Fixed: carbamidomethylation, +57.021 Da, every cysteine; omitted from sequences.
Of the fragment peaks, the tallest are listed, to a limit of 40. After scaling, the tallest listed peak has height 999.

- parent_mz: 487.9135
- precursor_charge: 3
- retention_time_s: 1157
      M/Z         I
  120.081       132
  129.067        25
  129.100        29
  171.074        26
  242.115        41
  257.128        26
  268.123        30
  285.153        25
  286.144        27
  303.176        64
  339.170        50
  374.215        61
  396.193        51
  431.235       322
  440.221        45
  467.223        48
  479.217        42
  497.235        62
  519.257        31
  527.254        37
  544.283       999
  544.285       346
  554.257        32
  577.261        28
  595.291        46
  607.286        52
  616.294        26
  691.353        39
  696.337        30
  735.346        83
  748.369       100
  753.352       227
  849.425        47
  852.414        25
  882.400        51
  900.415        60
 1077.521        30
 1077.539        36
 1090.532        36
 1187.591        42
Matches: {"VADVPQEKFDASR": 0.90}
Theoretical neutral mass: 1460.7260 Da; Mass error: -5.0 ppm; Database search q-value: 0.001; Neutral mass: 1460.719 Da; Order taken from the database: V1-D3, P5-Q6, E7-K8, F9-R13
Peak identities: imm(F) at 120.08, b3 at 286.14, y5-H2O at 577.26, y5 at 595.29, y7 at 852.41, y9 at 1077.54

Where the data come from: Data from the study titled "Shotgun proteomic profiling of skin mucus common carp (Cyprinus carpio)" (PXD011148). Sample organism: Cyprinus carpio. Conditions of this sample: material: skin mucus; treatment: non-exposed control; group: non-exposed control. Proteolytic enzyme: trypsin. Note that the instrument was TripleTOF 5600.